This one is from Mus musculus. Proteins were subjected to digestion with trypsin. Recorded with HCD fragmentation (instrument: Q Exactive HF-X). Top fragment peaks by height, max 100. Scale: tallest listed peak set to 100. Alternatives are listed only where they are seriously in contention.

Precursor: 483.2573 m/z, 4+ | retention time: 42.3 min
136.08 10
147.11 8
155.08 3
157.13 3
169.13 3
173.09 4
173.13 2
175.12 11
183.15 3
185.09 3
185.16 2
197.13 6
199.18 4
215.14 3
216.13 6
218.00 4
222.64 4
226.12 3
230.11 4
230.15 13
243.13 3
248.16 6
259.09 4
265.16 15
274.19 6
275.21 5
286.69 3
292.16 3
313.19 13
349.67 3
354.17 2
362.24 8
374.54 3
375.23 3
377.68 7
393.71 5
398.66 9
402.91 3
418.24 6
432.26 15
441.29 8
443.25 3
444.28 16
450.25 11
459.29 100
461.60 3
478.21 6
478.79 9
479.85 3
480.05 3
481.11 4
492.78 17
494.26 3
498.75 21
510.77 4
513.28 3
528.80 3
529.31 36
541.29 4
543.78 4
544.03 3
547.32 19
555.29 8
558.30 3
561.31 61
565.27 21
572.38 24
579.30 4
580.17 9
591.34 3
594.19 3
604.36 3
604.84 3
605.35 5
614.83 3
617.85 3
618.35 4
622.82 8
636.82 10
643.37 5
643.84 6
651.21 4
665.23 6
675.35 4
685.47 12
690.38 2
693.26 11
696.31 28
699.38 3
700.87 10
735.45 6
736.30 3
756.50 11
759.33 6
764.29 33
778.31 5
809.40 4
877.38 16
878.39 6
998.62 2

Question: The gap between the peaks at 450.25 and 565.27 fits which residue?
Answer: The separation is 115.02, consistent with aspartate (D) at residue mass 115.03.

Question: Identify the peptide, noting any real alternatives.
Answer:
1. GRVETSRVVHIMDFQR (confidence 99%)

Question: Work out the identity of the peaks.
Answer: [(175.12, "y1"), (450.25, "y3"), (565.27, "y4"), (696.31, "y5"), (809.40, "y6"), (393.71, "b7^2"), (443.25, "b8^2"), (492.78, "b9^2"), (561.31, "b10^2"), (374.54, "b10^3"), (617.85, "b11^2"), (494.26, "b13^3"), (618.35, "b11^2 13C")]

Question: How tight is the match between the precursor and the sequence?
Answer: The calculated m/z comes out at 483.2574, for an error of -0.1 ppm.

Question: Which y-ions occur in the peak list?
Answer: y1, y3, y4, y5 and y6.